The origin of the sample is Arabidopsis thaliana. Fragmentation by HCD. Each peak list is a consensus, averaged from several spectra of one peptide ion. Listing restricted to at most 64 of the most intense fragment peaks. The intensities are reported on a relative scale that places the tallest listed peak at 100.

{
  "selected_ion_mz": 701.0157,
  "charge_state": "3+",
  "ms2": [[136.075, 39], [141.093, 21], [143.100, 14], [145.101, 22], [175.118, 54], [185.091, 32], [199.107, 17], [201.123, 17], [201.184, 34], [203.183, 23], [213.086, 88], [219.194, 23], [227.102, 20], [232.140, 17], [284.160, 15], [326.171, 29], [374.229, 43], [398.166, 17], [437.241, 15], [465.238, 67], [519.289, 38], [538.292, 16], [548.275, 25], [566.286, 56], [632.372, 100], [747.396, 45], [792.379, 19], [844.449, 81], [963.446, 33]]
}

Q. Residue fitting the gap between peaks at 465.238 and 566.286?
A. Peak-to-peak difference 101.048; matches threonine (T), residue mass 101.048.

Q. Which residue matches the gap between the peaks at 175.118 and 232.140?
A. The match is glycine (G): gap 57.022, residue mass 57.021.

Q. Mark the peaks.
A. 632.372 y6 | 213.086 PD internal | 844.449 y8 | 465.238 b1 | 566.286 b2 | 175.118 y1 | 747.396 y7 | 519.289 y5 | 963.446 b6 | 185.091 PD-28 internal | 326.171 PDL internal | 548.275 b2-18 | 227.102 PE internal | 792.379 b4 | 201.123 LS internal | 199.107 TP internal | 232.140 y2 | 398.166 PENG internal | 538.292 a2 | 437.241 a1

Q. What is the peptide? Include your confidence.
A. [+304.2054]-C[+57.0215]TPENGFFPDLSTVGR (0.99)

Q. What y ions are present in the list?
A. y1, y2, y5, y6, y7 and y8.

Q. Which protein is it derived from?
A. LL-diaminopimelate aminotransferase, chloroplastic (DAP, Q93ZN9), residues 218 to 233.